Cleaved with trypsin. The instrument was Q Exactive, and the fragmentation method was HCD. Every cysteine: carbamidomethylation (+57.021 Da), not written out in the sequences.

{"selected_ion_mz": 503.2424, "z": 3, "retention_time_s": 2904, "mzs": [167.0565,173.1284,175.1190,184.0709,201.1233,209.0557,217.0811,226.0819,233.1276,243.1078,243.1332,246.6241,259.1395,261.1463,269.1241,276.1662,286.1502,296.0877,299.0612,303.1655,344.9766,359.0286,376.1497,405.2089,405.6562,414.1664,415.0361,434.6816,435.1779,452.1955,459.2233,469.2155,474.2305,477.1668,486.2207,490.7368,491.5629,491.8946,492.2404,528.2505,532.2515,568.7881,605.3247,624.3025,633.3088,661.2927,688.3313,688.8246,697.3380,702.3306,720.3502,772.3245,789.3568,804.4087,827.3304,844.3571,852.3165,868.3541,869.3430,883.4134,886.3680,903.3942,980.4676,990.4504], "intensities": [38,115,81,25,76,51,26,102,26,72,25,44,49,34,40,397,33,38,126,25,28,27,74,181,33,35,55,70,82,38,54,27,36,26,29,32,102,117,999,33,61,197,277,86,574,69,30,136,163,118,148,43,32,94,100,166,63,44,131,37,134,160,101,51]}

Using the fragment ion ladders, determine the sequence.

Precursor record: m/z 503.2424 | charge 3+ | neutral mass 1506.705 Da.

Start at 19.018 (water plus a proton) and follow the y series from the C-terminus:
y1 175.1190: +156.1012 = R
y2 276.1662: +101.0472 = T
y3 405.2089: +129.0427 = E
y4 492.2404: +87.0315 = S
y5 605.3247: +113.0843 = L/I
y6 720.3502: +115.0255 = D
y7 883.4134: +163.0632 = Y
y8 980.4676: +97.0542 = P
Remainder from the last y ion to MH+: 527.25 = residues left unassigned

In the b series, reading runs from the N-terminus and begins at a proton (1.007):
b2 243.1078: +242.1005 = a mass that would fit N + Q
b4 528.2505: +285.1427 = a mass that would fit E + R, or V + W
b? 903.3942: +375.1437 = residues left unassigned

Combined: (242.1005 Da)(285.1427 Da)PYDLSETR. These steps give only the mass of each gap. Read L as L or I.

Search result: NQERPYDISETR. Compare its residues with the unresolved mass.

Gap 242.1005 -> NQ (242.102)
Gap 285.1427 -> ER (285.144)
The peptide's calculated mass is 1506.706 Da.

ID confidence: 0.99
Annotated peaks:
  492.24 y4
  633.31 y10^2
  276.17 y2
  605.32 y5
  568.79 y9^2
  405.21 y3
  697.34 y11^2
  903.39 b7
  720.35 y6
  688.82 y11-NH3^2
  886.37 b7-NH3
  173.13 int IS-CO
  226.08 b2-NH3
  980.47 y8
  624.30 y10-H2O^2
  175.12 y1
  201.12 int IS
  376.15 int PYD
  243.11 b2
  532.25 int RPYD
  259.14 y2-NH3
  246.62 y4^2
  883.41 y7
  474.23 y4-H2O
  286.15 int ER
  528.25 b4
  490.74 y8^2
  688.33 y11-H2O^2
  217.08 int SE
  303.17 y5^2